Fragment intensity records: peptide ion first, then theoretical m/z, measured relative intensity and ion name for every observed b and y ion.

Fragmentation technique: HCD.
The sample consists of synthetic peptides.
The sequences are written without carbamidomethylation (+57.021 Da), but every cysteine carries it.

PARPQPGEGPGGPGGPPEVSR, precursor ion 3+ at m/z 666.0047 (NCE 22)
    m/z=175.119 int=2 ion=y1
    m/z=262.151 int=7 ion=y2
    m/z=275.658 int=1 ion=b5 2+
    m/z=325.198 int=10 ion=b3
    m/z=342.687 int=23 ion=y6 2+
    m/z=352.696 int=2 ion=b7 2+
    m/z=361.219 int=4 ion=y3
    m/z=371.198 int=3 ion=y7 2+
    m/z=417.217 int=9 ion=b8 2+
    m/z=445.728 int=12 ion=b9 2+
    m/z=448.235 int=99 ion=y9 2+
    m/z=476.746 int=26 ion=y10 2+
    m/z=494.254 int=9 ion=b10 2+
    m/z=522.765 int=16 ion=b11 2+
    m/z=550.310 int=22 ion=b5
    m/z=551.275 int=100 ion=b12 2+
    m/z=553.783 int=51 ion=y12 2+
    m/z=582.294 int=42 ion=y13 2+
    m/z=587.315 int=8 ion=y5
    m/z=599.802 int=12 ion=b13 2+
    m/z=628.313 int=20 ion=b14 2+
    m/z=646.815 int=2 ion=y14 2+
    m/z=656.823 int=70 ion=b15 2+
    m/z=684.367 int=48 ion=y6
    m/z=704.384 int=3 ion=b7
    m/z=705.350 int=5 ion=b16 2+
    m/z=723.852 int=34 ion=y16 2+
    m/z=741.389 int=14 ion=y7
    m/z=798.410 int=11 ion=y8
    m/z=818.397 int=4 ion=b18 2+
    m/z=833.426 int=20 ion=b8
    m/z=836.408 int=13 ion=y18 2+
    m/z=867.932 int=5 ion=b19 2+
    m/z=890.448 int=23 ion=b9
    m/z=895.463 int=46 ion=y9
    m/z=914.458 int=2 ion=y19 2+
    m/z=952.485 int=6 ion=y10
    m/z=1009.506 int=6 ion=y11
    m/z=1044.522 int=8 ion=b11
    m/z=1101.544 int=33 ion=b12
    m/z=1106.559 int=4 ion=y12
    m/z=1163.580 int=3 ion=y13
    m/z=1255.618 int=1 ion=b14
    m/z=1312.639 int=4 ion=b15

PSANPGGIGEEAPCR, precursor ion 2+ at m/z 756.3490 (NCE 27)
    m/z=175.119 int=2 ion=y1
    m/z=185.092 int=9 ion=b2
    m/z=256.129 int=10 ion=b3
    m/z=335.150 int=1 ion=y2
    m/z=370.172 int=65 ion=b4
    m/z=432.202 int=20 ion=y3
    m/z=467.225 int=4 ion=b5
    m/z=503.239 int=13 ion=y4
    m/z=524.246 int=3 ion=b6
    m/z=571.767 int=42 ion=y11 2+
    m/z=581.268 int=4 ion=b7
    m/z=628.788 int=9 ion=y12 2+
    m/z=632.282 int=8 ion=y5
    m/z=664.307 int=3 ion=y13 2+
    m/z=694.352 int=13 ion=b8
    m/z=707.823 int=3 ion=y14 2+
    m/z=751.373 int=2 ion=b9
    m/z=761.325 int=5 ion=y6
    m/z=818.346 int=43 ion=y7
    m/z=880.416 int=2 ion=b10
    m/z=931.430 int=8 ion=y8
    m/z=988.452 int=11 ion=y9
    m/z=1009.458 int=4 ion=b11
    m/z=1045.473 int=14 ion=y10
    m/z=1080.496 int=5 ion=b12
    m/z=1142.526 int=100 ion=y11
    m/z=1256.569 int=10 ion=y12
    m/z=1327.606 int=6 ion=y13
    m/z=1337.579 int=1 ion=b14
    m/z=1414.638 int=3 ion=y14

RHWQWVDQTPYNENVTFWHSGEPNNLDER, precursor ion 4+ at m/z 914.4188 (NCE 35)
    m/z=175.119 int=24 ion=y1
    m/z=294.167 int=27 ion=b2
    m/z=304.162 int=100 ion=y2
    m/z=304.656 int=14 ion=b4 2+
    m/z=397.696 int=39 ion=b5 2+
    m/z=419.188 int=10 ion=y3
    m/z=429.209 int=4 ion=y7 2+
    m/z=447.230 int=18 ion=b6 2+
    m/z=480.247 int=22 ion=b3
    m/z=504.744 int=30 ion=b7 2+
    m/z=532.273 int=5 ion=y4
    m/z=568.773 int=18 ion=b8 2+
    m/z=608.305 int=75 ion=b4
    m/z=619.297 int=12 ion=b9 2+
    m/z=634.287 int=14 ion=y11 2+
    m/z=646.315 int=8 ion=y5
    m/z=760.358 int=6 ion=y6
    m/z=794.385 int=38 ion=b5
    m/z=840.379 int=7 ion=y21 3+
    m/z=842.389 int=4 ion=b19 3+
    m/z=851.384 int=9 ion=y14 2+
    m/z=857.411 int=68 ion=y7
    m/z=893.453 int=31 ion=b6
    m/z=957.940 int=5 ion=y16 2+
    m/z=986.454 int=7 ion=y8
    m/z=1008.480 int=53 ion=b7
    m/z=1043.475 int=26 ion=y9
    m/z=1079.483 int=4 ion=y18 2+
    m/z=1079.496 int=4 ion=b26 3+
    m/z=1130.507 int=49 ion=y10
    m/z=1136.538 int=13 ion=b8
    m/z=1237.586 int=14 ion=b9
    m/z=1267.566 int=38 ion=y11
    m/z=1453.646 int=16 ion=y12
    m/z=1600.714 int=7 ion=y13
    m/z=1701.762 int=7 ion=y14

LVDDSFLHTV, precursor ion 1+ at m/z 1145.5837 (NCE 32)
    m/z=213.160 int=8 ion=b2
    m/z=219.134 int=9 ion=y2
    m/z=356.193 int=100 ion=y3
    m/z=443.214 int=12 ion=b4
    m/z=469.277 int=19 ion=y4
    m/z=530.246 int=19 ion=b5
    m/z=616.345 int=14 ion=y5
    m/z=677.314 int=39 ion=b6
    m/z=703.377 int=15 ion=y6
    m/z=790.398 int=16 ion=b7
    m/z=927.457 int=69 ion=b8
    m/z=933.431 int=8 ion=y8
    m/z=1028.505 int=37 ion=b9

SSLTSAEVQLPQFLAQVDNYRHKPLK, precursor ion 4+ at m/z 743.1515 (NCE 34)
    m/z=147.113 int=7 ion=y1
    m/z=175.071 int=10 ion=b2
    m/z=260.197 int=3 ion=y2
    m/z=288.155 int=5 ion=b3
    m/z=357.250 int=47 ion=y3
    m/z=476.235 int=2 ion=b5
    m/z=485.345 int=6 ion=y4
    m/z=528.309 int=6 ion=y8 2+
    m/z=547.272 int=5 ion=b6
    m/z=585.823 int=2 ion=y9 2+
    m/z=622.404 int=2 ion=y5
    m/z=635.357 int=5 ion=y10 2+
    m/z=652.027 int=33 ion=y16 3+
    m/z=676.315 int=17 ion=b7
    m/z=689.721 int=3 ion=y17 3+
    m/z=699.386 int=17 ion=y11 2+
    m/z=734.905 int=29 ion=y12 2+
    m/z=775.383 int=8 ion=b8
    m/z=778.505 int=2 ion=y6
    m/z=791.447 int=20 ion=y13 2+
    m/z=864.981 int=36 ion=y14 2+
    m/z=903.442 int=9 ion=b9
    m/z=929.010 int=9 ion=y15 2+
    m/z=977.536 int=100 ion=y16 2+
    m/z=1016.526 int=5 ion=b10
    m/z=1034.078 int=12 ion=y17 2+
    m/z=1055.611 int=8 ion=y8
    m/z=1098.108 int=6 ion=y18 2+
    m/z=1113.579 int=2 ion=b11
    m/z=1147.642 int=2 ion=y19 2+
    m/z=1170.638 int=5 ion=y9
    m/z=1269.706 int=5 ion=y10
    m/z=1397.765 int=4 ion=y11
    m/z=1468.802 int=5 ion=y12
    m/z=1581.886 int=2 ion=y13
    m/z=1728.954 int=1 ion=y14

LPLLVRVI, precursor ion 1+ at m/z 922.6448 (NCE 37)
    m/z=211.144 int=70 ion=b2
    m/z=324.228 int=100 ion=b3
    m/z=387.271 int=10 ion=y3
    m/z=437.312 int=37 ion=b4
    m/z=486.340 int=6 ion=y4
    m/z=536.381 int=15 ion=b5
    m/z=599.424 int=6 ion=y5
    m/z=692.482 int=31 ion=b6
    m/z=712.508 int=5 ion=y6
    m/z=791.550 int=9 ion=b7
    m/z=809.561 int=58 ion=y7

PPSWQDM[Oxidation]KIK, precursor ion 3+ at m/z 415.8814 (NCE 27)
    m/z=147.113 int=24 ion=y1
    m/z=195.113 int=3 ion=b2
    m/z=260.197 int=12 ion=y2
    m/z=268.167 int=34 ion=y4 2+
    m/z=282.145 int=4 ion=b3
    m/z=325.681 int=1 ion=y5 2+
    m/z=388.292 int=11 ion=y3
    m/z=389.710 int=1 ion=y6 2+
    m/z=468.224 int=13 ion=b4
    m/z=482.750 int=6 ion=y7 2+
    m/z=493.724 int=1 ion=b8 2+
    m/z=526.266 int=18 ion=y8 2+
    m/z=535.327 int=12 ion=y4
    m/z=550.266 int=7 ion=b9 2+
    m/z=574.792 int=100 ion=y9 2+
    m/z=596.283 int=5 ion=b5
    m/z=650.354 int=24 ion=y5
    m/z=711.310 int=26 ion=b6
    m/z=778.413 int=8 ion=y6
    m/z=858.345 int=3 ion=b7
    m/z=964.492 int=7 ion=y7
    m/z=986.440 int=4 ion=b8
    m/z=1051.524 int=8 ion=y8

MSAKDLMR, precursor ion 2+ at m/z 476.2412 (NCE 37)
    m/z=175.119 int=70 ion=y1
    m/z=219.080 int=13 ion=b2
    m/z=306.159 int=9 ion=y2
    m/z=331.686 int=24 ion=y5 2+
    m/z=367.205 int=18 ion=y6 2+
    m/z=410.721 int=19 ion=y7 2+
    m/z=419.243 int=63 ion=y3
    m/z=534.270 int=100 ion=y4
    m/z=646.323 int=4 ion=b6
    m/z=662.365 int=46 ion=y5
    m/z=733.403 int=46 ion=y6
    m/z=820.435 int=51 ion=y7

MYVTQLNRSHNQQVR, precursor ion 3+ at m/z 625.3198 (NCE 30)
    m/z=175.119 int=5 ion=y1
    m/z=295.111 int=33 ion=b2
    m/z=394.180 int=5 ion=b3
    m/z=530.305 int=1 ion=y4
    m/z=569.795 int=13 ion=y9 2+
    m/z=615.806 int=1 ion=b10 2+
    m/z=626.337 int=20 ion=y10 2+
    m/z=644.347 int=3 ion=y5
    m/z=690.366 int=22 ion=y11 2+
    m/z=740.890 int=90 ion=y12 2+
    m/z=781.406 int=5 ion=y6
    m/z=790.424 int=100 ion=y13 2+
    m/z=800.886 int=1 ion=b13 2+
    m/z=868.438 int=2 ion=y7
    m/z=871.956 int=42 ion=y14 2+